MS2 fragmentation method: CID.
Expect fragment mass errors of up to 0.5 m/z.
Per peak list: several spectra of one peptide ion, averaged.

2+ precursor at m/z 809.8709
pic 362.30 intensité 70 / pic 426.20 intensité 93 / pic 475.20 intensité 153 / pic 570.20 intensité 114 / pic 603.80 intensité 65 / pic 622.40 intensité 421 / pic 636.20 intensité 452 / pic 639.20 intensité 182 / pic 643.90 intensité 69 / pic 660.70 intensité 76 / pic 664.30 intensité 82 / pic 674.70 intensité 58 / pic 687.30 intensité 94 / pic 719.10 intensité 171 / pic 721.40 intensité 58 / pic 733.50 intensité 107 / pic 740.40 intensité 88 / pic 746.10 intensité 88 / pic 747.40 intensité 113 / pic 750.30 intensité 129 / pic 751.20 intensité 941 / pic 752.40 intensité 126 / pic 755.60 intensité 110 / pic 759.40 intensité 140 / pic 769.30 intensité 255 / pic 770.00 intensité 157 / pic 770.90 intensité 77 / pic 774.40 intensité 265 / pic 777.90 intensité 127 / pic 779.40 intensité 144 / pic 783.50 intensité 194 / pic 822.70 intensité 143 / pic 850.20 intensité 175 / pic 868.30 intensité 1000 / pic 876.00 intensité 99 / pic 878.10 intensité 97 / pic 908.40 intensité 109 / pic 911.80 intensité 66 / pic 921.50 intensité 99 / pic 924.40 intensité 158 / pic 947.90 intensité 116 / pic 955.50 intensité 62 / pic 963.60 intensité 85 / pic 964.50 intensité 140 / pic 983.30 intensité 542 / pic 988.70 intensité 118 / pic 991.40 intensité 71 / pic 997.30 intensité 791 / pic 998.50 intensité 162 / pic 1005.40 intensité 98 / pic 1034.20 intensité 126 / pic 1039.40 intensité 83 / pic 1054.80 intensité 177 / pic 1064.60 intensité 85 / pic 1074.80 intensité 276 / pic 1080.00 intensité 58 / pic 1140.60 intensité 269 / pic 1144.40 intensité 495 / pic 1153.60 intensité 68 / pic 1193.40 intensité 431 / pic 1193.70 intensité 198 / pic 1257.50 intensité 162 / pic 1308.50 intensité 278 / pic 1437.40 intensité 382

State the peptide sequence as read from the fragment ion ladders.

The precursor has m/z 809.8709 and charge 2+, which gives a neutral mass of 1617.727 Da.

y series, C-terminal end first, starting from the mass of water plus a proton (19.018):
y(n) 636.20: +617.18 = a gap of unknown composition
y(n) 751.20: +115.00 = D
y(n) 850.20: +99.00 = V
y(n) 997.30: +147.10 = possibly F, or M(+15.99)
y(n) 1144.40: +147.10 = F
y(n) 1257.50: +113.10 = L/I
Interval from the last y ion to the full peptide (MH+): 361.23 = a gap of unknown composition

With a proton (1.007) as the starting point, the b ladder from the N-terminus reads:
b(n) 475.20: +474.19 = a gap of unknown composition
b(n) 622.40: +147.20 = F
b(n) 769.30: +146.90 = possibly F, or M(+15.99)
b(n) 868.30: +99.00 = V
b(n) 983.30: +115.00 = D
b(n) 1193.40: +210.10 = a mass that would fit L/I + P
b(n) 1308.50: +115.10 = D
b(n) 1437.40: +128.90 = E
The whole peptide (MH+ - H2O) lies 163.32 above the last b ion, matching Y

That gives [361.23]LF[146.90]VD[210.10]DEY; these steps do not settle the rest. L stands for leucine or isoleucine, which have the same mass.

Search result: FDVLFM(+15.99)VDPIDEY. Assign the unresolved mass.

361.23 = FDV (calculated 361.164)
146.90 = M(+15.99) (calculated 147.035)
210.10 = PI (calculated 210.137)
The whole peptide comes to 1617.727 Da, against 1617.727 measured.

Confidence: 0.99
Marked peaks: 475.20 (b4), 622.40 (b5), 636.20 (y5), 751.20 (y6), 769.30 (b6), 850.20 (y7), 868.30 (b7), 955.50 (a8), 983.30 (b8), 997.30 (y8), 1144.40 (y9), 1193.40 (b10), 1257.50 (y10), 1308.50 (b11), 1437.40 (b12)